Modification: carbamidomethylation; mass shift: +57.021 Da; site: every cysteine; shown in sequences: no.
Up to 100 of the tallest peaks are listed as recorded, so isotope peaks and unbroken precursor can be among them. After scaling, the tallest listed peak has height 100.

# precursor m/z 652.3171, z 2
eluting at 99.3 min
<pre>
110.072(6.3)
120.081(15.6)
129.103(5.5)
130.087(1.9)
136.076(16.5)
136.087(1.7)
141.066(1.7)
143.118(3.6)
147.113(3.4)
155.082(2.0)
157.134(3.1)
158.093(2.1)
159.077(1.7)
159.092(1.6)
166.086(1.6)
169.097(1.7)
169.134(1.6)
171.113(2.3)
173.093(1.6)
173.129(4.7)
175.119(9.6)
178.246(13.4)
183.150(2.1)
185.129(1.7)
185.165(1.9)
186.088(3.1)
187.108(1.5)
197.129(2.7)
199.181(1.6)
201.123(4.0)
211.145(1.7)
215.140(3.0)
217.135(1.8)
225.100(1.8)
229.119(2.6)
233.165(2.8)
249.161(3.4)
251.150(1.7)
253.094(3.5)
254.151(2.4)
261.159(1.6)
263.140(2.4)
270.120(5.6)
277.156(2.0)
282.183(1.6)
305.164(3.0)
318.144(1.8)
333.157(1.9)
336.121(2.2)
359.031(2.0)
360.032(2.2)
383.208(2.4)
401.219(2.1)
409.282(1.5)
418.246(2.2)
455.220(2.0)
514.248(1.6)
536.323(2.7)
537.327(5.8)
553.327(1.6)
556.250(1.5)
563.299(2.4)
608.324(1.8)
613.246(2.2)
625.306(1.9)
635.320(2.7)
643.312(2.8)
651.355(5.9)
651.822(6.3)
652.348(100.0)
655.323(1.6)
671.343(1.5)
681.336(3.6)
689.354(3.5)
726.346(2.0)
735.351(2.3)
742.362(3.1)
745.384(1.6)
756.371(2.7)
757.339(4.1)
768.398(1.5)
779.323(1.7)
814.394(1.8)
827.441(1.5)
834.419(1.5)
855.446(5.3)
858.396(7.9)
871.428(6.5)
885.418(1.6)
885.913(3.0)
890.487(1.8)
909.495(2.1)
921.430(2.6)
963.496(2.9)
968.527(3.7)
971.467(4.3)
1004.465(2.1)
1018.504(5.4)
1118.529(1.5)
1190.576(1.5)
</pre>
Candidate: GGAFLTGWMLHN
Estimated confidence: confident
Elemental formula: C60H86N16O15S; Share of listed intensity explained: 17%; Bond coverage: 7 of 11; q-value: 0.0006; Termini: one end was not made by the enzyme
Peak labels: 110.072 is imm H | 120.081 is imm F | 158.093 is a3 | 159.092 is imm W | 186.088 is b3 | 253.094 is y2-NH3 | 270.120 is y2 | 305.164 is a4 | 333.157 is b4 | 383.208 is y3 | 514.248 is y4 | 643.312 is p-H2O 2+ | 757.339 is y6 | 858.396 is y7 | 921.430 is b9 | 971.467 is y8 | 1118.529 is y9

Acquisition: Sample origin: Moorella thermoacetica ATCC 39073. Conditions of this sample: strain: ATCC 39073. The peptides result from digestion with trypsin. Instrument: Orbitrap Fusion Lumos; fragmentation: HCD.